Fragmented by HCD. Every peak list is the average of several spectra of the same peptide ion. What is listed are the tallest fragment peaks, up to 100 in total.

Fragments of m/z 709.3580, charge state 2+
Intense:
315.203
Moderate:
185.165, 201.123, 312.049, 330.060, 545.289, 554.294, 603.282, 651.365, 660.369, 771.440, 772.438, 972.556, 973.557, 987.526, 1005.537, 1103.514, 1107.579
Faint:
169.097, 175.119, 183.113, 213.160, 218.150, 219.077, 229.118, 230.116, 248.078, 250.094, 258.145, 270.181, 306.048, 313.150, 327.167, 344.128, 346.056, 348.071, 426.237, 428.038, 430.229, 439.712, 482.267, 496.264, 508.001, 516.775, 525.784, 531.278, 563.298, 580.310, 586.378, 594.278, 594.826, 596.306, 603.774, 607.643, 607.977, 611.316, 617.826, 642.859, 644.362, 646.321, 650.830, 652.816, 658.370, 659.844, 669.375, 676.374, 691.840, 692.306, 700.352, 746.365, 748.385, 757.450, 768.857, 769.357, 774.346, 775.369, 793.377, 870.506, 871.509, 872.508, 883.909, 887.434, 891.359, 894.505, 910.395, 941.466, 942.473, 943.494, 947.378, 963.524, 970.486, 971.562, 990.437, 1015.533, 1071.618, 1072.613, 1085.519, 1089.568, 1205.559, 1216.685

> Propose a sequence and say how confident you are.
LVGSS(+79.97)HLLTDPAK
Match confidence: good
Close rivals: LVGS(+79.97)SHLLTDPAK (speculative)
The peaks do not settle the modification site.

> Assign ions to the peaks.
169.10: internal-PA, 185.17: a2, 201.12: y2-NH3, 213.16: b2, 218.15: y2, 270.18: b3, 315.20: y3, 426.24: b5-H3PO4, 430.23: y4, 482.27: y9-H3PO4²⁺, 525.78: y10-H3PO4²⁺, 531.28: y5, 554.29: y11-H3PO4²⁺, 563.30: b6-H3PO4, 594.28: y11-H2O²⁺, 603.28: y11²⁺, 603.77: y11²⁺+i, 644.36: y6, 652.82: y12²⁺, 660.37: precursor-H3PO4²⁺, 676.37: b7-H3PO4, 700.35: precursor-H2O²⁺, 757.45: y7, 887.43: b8, 894.51: y8, 963.52: y9-H3PO4, 1005.54: b10-H3PO4, 1103.51: b10, 1107.58: y11-H3PO4, 1205.56: y11